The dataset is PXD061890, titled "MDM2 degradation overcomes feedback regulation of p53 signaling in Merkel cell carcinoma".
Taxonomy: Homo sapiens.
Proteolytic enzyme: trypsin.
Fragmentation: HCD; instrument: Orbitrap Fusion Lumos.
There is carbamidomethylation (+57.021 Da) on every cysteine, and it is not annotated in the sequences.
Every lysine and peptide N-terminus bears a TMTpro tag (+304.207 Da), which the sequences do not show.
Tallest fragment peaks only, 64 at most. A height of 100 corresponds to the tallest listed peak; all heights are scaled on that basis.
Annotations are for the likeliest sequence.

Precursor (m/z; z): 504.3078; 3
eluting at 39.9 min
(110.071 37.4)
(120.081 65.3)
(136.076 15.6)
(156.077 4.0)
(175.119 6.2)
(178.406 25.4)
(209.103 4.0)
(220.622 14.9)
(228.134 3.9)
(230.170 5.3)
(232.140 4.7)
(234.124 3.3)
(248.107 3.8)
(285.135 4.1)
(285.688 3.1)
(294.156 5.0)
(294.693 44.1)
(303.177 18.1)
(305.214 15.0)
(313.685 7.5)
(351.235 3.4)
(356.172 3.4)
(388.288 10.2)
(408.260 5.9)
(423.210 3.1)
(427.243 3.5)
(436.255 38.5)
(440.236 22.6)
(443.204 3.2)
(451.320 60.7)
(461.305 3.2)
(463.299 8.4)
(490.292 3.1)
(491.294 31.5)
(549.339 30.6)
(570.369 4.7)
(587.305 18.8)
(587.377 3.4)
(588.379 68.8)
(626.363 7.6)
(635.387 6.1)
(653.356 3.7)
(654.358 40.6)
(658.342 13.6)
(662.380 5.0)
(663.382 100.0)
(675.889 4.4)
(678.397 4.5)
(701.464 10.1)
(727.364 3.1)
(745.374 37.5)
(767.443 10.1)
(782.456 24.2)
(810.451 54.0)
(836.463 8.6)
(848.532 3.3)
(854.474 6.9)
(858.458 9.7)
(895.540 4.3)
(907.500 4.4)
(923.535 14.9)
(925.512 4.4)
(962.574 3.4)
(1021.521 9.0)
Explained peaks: 451.320 = y1, 588.379 = y2, 294.693 = y2++, 701.464 = y3, 351.235 = y3++, 848.532 = y4, 962.574 = y5, 436.255 = b1, 549.339 = b2, 663.382 = b3, 810.451 = b4, 923.535 = b5, 570.369 = y2-H2O, 408.260 = a1, 635.387 = a3, 782.456 = a4, 895.540 = a5, 228.134 = internal-IN, 110.071 = imm H, 120.081 = imm F, 305.214 = cleaved tag
Candidates:
1) MINFIHK (99%)
PTMs: only the fixed ones
Chemical formula: C58[13C]14H117N13[15N]4O15S
Theoretical neutral mass: 1509.8987 Da
Backbone bonds with an ion: 6 of 6
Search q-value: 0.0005
Observed mass: 1509.902 Da
Order not fixed by the main ion series: none